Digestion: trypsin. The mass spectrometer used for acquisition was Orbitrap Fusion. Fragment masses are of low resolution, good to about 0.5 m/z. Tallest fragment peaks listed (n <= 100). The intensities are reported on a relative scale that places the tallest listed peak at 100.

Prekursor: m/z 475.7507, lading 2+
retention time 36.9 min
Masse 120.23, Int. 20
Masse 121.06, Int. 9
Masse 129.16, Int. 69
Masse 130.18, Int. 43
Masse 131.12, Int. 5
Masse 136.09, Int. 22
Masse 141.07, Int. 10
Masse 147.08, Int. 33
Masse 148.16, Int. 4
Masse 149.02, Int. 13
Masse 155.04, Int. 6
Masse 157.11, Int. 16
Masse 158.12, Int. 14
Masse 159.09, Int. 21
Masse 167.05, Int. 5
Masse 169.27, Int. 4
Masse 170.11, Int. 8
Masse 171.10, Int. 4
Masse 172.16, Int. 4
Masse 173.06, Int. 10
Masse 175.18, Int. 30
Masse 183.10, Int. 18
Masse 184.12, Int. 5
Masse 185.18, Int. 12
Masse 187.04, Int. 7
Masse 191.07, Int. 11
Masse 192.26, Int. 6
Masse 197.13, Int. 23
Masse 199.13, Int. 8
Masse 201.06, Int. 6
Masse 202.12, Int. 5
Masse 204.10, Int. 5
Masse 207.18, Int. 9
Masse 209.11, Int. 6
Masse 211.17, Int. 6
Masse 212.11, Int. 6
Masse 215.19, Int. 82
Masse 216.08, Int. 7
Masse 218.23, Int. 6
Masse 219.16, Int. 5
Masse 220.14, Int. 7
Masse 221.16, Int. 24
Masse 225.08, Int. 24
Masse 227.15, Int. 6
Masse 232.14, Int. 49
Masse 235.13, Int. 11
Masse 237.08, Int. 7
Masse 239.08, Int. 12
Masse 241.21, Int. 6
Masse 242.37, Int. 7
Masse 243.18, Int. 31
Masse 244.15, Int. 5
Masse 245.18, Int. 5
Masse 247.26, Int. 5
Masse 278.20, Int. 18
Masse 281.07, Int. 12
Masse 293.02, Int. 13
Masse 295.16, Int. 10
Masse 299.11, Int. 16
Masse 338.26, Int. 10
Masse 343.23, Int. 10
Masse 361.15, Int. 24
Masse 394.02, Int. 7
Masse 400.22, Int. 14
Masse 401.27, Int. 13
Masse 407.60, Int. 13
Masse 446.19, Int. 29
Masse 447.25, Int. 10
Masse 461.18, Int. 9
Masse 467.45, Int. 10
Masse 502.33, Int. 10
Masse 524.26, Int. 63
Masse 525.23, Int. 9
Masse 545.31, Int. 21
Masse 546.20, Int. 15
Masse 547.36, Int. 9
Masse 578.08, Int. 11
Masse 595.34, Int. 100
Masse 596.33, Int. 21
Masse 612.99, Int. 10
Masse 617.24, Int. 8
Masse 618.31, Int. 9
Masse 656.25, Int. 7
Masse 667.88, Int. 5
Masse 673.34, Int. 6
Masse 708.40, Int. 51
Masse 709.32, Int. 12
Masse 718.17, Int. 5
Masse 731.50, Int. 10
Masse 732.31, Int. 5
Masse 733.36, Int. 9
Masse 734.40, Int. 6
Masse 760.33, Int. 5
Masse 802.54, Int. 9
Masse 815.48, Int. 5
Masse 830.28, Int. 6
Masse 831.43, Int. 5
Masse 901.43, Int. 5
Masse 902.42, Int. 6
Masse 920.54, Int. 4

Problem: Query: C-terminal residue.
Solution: Arginine, symbol R.

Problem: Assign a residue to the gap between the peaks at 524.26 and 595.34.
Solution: The two peaks differ by 71.08; this matches alanine (A), residue mass 71.04.

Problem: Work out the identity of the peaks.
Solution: Y immonium 136.09 | y1-H2O 157.11 | y1 175.18 | a2 215.19 | b2-H2O 225.08 | y2 232.14 | b2 243.18 | b3-H2O 338.26 | y3-H2O 343.23 | y3 361.15 | y4 524.26 | y4 13C 525.23 | y5 595.34 | y5 13C 596.33 | y6 708.40 | y6 13C 709.32

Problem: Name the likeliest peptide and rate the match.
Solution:
1. ELIAYEGR - 0.99

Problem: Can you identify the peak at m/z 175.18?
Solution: Peak m/z 175.18 -> y1: the last residue (R), charge 1+.